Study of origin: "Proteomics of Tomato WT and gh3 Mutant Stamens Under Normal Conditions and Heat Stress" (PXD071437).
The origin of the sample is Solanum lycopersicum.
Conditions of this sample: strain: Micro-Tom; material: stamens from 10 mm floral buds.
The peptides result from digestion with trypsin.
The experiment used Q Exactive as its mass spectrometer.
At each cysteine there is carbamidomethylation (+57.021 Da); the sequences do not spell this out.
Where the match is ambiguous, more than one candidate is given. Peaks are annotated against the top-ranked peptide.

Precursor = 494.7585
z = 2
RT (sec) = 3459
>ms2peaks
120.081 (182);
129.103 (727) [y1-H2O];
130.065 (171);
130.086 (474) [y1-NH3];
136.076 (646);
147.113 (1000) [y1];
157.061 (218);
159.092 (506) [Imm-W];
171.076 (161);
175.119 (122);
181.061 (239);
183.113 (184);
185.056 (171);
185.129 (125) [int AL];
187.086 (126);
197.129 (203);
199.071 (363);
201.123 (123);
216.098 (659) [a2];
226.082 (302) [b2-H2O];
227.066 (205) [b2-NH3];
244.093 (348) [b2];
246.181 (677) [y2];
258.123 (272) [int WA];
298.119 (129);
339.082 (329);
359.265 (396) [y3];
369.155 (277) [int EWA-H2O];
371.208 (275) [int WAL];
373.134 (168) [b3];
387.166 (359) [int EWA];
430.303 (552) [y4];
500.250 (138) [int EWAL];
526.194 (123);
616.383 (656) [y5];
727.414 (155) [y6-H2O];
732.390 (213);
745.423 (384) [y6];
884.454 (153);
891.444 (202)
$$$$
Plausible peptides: {"NEEWALVK": "99%"}
Molecular formula: C45H69N11O14; Monoisotopic mass: 987.5025 Da; Precursor mass error: -0.1 ppm; Share of listed intensity explained: 68%; Backbone bonds with an ion: 6 of 7; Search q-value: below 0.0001; Neutral mass: 987.502 Da; Order not shown by the fragments: N1-E2